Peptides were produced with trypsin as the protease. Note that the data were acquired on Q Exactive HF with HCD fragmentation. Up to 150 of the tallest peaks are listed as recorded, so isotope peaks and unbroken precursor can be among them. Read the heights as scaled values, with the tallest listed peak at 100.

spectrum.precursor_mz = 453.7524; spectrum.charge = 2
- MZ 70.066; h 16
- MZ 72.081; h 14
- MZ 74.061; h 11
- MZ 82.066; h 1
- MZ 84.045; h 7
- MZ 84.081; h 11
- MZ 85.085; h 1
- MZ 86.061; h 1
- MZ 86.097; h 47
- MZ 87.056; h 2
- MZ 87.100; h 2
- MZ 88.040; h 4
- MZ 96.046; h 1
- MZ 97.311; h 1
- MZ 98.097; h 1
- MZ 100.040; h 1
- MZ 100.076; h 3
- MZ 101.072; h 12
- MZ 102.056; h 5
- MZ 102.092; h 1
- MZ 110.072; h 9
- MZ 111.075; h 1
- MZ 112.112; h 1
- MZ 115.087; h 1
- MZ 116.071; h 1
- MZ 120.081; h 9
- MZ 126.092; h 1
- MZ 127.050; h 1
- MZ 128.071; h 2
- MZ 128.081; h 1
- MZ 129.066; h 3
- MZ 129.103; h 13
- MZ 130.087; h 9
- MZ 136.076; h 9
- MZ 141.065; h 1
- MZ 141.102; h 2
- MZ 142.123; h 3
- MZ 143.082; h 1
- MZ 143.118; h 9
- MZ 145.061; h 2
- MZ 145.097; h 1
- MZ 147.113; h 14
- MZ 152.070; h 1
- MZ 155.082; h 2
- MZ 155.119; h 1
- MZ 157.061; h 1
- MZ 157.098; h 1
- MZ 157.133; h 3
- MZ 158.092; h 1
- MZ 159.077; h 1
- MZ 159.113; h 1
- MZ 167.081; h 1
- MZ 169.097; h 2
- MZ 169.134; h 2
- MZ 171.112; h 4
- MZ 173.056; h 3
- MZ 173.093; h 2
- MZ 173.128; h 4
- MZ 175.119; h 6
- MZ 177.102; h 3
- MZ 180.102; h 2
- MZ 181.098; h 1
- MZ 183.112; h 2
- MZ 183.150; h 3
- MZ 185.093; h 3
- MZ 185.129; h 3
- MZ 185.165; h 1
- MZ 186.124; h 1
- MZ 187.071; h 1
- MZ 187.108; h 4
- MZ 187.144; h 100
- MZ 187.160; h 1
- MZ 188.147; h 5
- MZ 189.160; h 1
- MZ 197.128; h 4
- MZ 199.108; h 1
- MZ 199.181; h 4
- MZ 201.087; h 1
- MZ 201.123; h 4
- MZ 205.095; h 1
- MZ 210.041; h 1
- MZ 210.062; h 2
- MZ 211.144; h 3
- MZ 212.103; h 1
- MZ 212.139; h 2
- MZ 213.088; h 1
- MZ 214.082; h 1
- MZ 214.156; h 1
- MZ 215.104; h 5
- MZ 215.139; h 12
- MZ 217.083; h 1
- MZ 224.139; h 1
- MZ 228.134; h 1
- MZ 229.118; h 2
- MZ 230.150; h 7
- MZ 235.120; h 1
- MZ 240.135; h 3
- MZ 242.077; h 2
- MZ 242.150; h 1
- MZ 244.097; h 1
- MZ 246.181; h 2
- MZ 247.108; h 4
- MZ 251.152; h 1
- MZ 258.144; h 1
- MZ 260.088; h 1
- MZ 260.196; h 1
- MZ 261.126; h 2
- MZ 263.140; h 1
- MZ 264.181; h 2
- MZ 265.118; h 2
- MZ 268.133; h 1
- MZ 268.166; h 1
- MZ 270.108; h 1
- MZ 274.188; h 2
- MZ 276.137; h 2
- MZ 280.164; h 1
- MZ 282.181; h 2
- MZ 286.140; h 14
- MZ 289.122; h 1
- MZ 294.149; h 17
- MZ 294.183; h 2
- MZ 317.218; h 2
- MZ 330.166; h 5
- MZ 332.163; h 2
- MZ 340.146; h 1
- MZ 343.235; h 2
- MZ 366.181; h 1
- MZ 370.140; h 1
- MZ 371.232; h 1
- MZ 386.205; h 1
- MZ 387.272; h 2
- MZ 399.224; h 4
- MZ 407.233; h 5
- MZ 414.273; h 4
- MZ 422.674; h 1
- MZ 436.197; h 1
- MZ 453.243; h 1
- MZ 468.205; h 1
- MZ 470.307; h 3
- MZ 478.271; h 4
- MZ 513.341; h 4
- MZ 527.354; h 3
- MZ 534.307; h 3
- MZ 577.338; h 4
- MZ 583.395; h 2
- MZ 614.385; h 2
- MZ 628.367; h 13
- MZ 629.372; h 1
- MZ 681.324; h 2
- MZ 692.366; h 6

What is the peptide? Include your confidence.
TLDVAIM[Oxidation]K (confidence 99%)

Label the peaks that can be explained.
147.113 = y1; 294.149 = y2; 407.233 = y3; 478.271 = y4; 577.338 = y5; 692.366 = y6; 215.139 = b2; 330.166 = b3; 129.103 = y1-H2O; 130.087 = y1-NH3; 230.150 = y2-CH4SO; 276.137 = y2-H2O; 343.235 = y3-CH4SO; 414.273 = y4-CH4SO; 513.341 = y5-CH4SO; 628.367 = y6-CH4SO; 197.128 = b2-H2O; 74.061 = a1; 187.144 = a2; 143.118 = internal VA-CO; 157.133 = internal AI-CO; 171.112 = internal VA; 185.129 = internal AI; 187.108 = internal DV-CO; 201.123 = internal LD-CO; 215.104 = internal DV; 229.118 = internal LD; 261.126 = internal IM[Oxidation]; 286.140 = internal DVA; 332.163 = internal AIM[Oxidation]; 399.224 = internal LDVA; 72.081 = Imm-V; 84.081 = Imm-K-NH3; 86.097 = Imm-L/I; 88.040 = Imm-D; 85.085 = Imm-K-NH3 13C; 87.100 = Imm-L/I 13C; 188.147 = a2 13C; 629.372 = y6-CH4SO 13C